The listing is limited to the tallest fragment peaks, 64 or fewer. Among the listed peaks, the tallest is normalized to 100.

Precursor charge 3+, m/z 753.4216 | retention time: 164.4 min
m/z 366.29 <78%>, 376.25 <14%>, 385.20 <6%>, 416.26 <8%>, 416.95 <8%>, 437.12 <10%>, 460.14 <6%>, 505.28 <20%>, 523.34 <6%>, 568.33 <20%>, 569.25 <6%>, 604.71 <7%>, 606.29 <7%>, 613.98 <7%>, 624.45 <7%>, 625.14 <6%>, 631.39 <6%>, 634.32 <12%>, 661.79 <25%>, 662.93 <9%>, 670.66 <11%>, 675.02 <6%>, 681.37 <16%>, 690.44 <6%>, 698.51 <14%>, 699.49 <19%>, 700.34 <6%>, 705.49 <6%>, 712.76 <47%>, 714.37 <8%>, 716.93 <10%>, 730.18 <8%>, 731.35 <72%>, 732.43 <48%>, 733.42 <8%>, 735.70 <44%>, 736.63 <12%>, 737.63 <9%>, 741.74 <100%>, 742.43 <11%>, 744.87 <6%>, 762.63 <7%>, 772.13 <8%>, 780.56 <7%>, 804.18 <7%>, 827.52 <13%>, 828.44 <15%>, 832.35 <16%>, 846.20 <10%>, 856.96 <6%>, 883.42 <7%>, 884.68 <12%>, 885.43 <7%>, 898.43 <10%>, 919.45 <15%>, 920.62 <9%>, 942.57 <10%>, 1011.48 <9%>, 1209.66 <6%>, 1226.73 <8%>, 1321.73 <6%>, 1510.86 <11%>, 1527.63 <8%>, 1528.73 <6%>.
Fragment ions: 366.29 = y4++, 376.25 = y1+, 416.95 = y5++, 460.14 = y6++, 505.28 = y2+, 568.33 = b5+, 569.25 = b5+ 13C, 604.71 = b11-H2O++, 613.98 = b11++, 624.45 = y9++, 634.32 = y3+, 661.79 = b12-H2O++ or b12-NH3++, 670.66 = b12++, 681.37 = b6-H2O+ or y10++, 699.49 = b6+, 700.34 = b6+ 13C, 714.37 = y4-NH3+ or b13++, 731.35 = y4+, 780.56 = y12++, 827.52 = b7+, 832.35 = y5+, 846.20 = y13++, 898.43 = b8+, 919.45 = y6+, 920.62 = y6+ 13C, 1011.48 = b9+, 1209.66 = b11-NH3+, 1226.73 = b11+, 1321.73 = b12-H2O+
Proposed peptides: {"EVLLLMQALNTLSTPEEK[+229.1629]": "99%"}
Modifications: a TMT 6/10/11-plex tag on K18
Monoisotopic mass: 2257.2442 Da
Mass error: -0.6 ppm
Share of listed intensity explained: 48%
Bonds covered: 12 of 17
Observed mass: 2257.243 Da
Order taken from the database: E1-L5, N10-T11

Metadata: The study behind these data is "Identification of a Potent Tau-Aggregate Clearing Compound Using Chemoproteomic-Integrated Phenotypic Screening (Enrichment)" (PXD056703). Sampled organism(s): Homo sapiens. Conditions of this sample: strain: SH-SY5Y; material: cell lysate; extract: streptavidin enrichment of probe-labelled proteins. Enzyme: trypsin. Note that the data were acquired on Orbitrap Fusion Lumos with CID fragmentation. Low-resolution MS/MS; allow 0.5 m/z on fragment masses.